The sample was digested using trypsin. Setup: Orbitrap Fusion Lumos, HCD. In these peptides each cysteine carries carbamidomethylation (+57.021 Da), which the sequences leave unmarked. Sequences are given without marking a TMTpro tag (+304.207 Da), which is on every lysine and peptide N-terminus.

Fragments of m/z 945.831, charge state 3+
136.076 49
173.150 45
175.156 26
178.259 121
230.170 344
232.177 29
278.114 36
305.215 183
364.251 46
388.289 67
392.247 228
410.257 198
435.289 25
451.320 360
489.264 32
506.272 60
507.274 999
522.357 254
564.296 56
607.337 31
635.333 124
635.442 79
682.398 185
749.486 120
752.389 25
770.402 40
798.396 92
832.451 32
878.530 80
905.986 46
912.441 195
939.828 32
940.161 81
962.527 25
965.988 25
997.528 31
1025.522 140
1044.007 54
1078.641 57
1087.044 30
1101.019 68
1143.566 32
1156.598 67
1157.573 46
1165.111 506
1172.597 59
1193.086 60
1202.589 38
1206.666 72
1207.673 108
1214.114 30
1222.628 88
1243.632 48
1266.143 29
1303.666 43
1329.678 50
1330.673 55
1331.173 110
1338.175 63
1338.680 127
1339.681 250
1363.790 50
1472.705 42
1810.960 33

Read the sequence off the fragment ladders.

A neutral mass of 2834.471 Da follows from the precursor at m/z 945.831 with charge 3+.

With water plus a proton (19.018) as the starting point, the y ladder from the C-terminus reads:
y1 451.320: +432.302 = K(+304.21)
y2 522.357: +71.037 = A
y3 635.442: +113.085 = L/I
y4 749.486: +114.044 = N
y5 878.530: +129.044 = E
y7 1078.641: +200.111 = a gap (could be L/I + S, or T + V, in either order)
y9 1363.790: +285.149 = a gap (could be E + R, or V + W, in either order)
y? 1810.960: +447.170 = an open gap
The last y ion falls 1024.52 short of MH+, which corresponds to an open gap

b ions, from the N-terminus, starting at a proton (1.007):
b1 392.247: +391.240 = S with the terminal +304.21
b2 507.274: +115.027 = tentatively D
b3 564.296: +57.022 = G
b4 635.333: +71.037 = A
b5 798.396: +163.063 = Y
b6 912.441: +114.045 = N
b7 1025.522: +113.081 = L/I
b8 1172.597: +147.075 = F
b9 1243.632: +71.035 = A
b11 1472.705: +229.073 = a gap (could be D + N, in either order)

Combined: S[gap 115.027]GAYNLFA[gap 229.073][gap 285.149][gap 200.111]ENLAK. These steps give only the mass of each gap. Each L may be isoleucine.

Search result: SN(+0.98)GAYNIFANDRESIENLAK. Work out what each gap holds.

The gap of 115.027 is N(+0.98), calculated 115.027.
The gap of 229.073 is ND, calculated 229.070.
The gap of 285.149 is RE, calculated 285.144.
The gap of 200.111 is SI, calculated 200.116.
Whole peptide: calculated 2834.470 Da, measured 2834.471.

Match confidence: 0.99
Ion assignments: 136.076 (imm Y), 278.114 (int YN), 305.215 (cleaved tag), 364.251 (a1), 392.247 (b1), 451.320 (y1), 489.264 (b2-H2O), 507.274 (b2), 522.357 (y2), 564.296 (b3), 607.337 (a4), 635.333 (b4), 635.442 (y3), 682.398 (y9(2+)), 749.486 (y4), 770.402 (a5), 798.396 (b5), 832.451 (y12(2+)), 878.530 (y5), 905.986 (y13(2+)), 912.441 (b6), 939.828 (precursor-H2O(3+)), 940.161 (precursor-NH3(3+)), 962.527 (y14(2+)), 997.528 (a7), 1025.522 (b7), 1044.007 (b16(2+)), 1078.641 (y7), 1101.019 (b17(2+)), 1156.598 (y18-NH3(2+)), 1157.573 (b18(2+)), 1165.111 (y18(2+)), 1172.597 (b8), 1193.086 (b19(2+)), 1214.114 (y19-NH3(2+)), 1222.628 (y19(2+)), 1243.632 (b9), 1363.790 (y9), 1472.705 (b11), 1810.960 (y13)